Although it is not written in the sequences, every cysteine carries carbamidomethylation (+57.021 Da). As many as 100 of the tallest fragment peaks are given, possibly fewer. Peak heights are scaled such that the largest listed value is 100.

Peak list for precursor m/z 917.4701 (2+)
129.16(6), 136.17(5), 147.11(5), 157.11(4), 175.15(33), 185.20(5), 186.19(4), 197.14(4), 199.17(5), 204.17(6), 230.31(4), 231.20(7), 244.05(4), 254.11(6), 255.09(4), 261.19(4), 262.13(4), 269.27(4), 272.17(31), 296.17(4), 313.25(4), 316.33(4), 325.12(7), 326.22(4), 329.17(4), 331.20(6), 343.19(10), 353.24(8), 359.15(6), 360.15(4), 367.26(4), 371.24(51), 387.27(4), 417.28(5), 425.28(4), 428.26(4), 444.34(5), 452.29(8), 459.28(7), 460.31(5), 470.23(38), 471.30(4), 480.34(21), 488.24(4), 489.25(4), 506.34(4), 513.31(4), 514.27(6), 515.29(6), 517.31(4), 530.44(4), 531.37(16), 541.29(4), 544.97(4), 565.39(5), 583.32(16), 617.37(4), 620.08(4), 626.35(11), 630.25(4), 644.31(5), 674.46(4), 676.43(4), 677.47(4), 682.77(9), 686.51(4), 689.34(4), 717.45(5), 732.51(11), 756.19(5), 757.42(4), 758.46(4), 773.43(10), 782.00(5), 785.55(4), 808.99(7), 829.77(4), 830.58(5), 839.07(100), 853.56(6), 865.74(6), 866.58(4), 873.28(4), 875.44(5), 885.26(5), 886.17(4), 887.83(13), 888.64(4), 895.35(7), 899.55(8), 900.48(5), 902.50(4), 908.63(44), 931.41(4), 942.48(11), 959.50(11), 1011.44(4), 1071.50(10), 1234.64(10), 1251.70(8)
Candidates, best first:
#1 (+42.01)-DNVVIYEGELESLRR (confidence 0.90)
Bonds covered: 12 of 14
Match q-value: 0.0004
Neutral mass: 1832.926 Da
Matched peaks: 839.07: y14^2, 371.24: b3, 908.63: precursor-H2O^2, 470.23: b4, 175.15: y1, 272.17: b2, 480.34: y8^2, 583.32: b5, 531.37: y4, 959.50: y8, 626.35: y10^2, 942.48: y8-NH3, 732.51: y12^2, 773.43: y6, 1234.64: y10-NH3, 1071.50: y9-NH3, 343.19: a3, 682.77: y11^2, 1251.70: y10, 353.24: b3-H2O, 452.29: b4-H2O, 254.11: b2-H2O, 331.20: y2, 444.34: y3, 875.44: b7, 136.17: imm. Y, 565.39: b5-H2O, 313.25: y2-H2O, 471.30: b4 isotope, 157.11: y1-H2O, 244.05: a2, 902.50: y7, 513.31: y4-H2O

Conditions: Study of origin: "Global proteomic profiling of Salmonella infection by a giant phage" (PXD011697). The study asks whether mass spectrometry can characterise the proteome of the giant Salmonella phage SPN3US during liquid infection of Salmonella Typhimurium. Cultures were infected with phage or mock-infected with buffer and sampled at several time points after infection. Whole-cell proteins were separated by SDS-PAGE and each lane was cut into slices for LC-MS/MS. Experimental condition: organism: Salmonella enterica serovar Typhimurium; material: cells; medium: M9CA medium with glucose. Protease used: trypsin. Instrument of acquisition: Orbitrap Fusion Lumos. Low-resolution MS/MS; allow 0.5 m/z on fragment masses.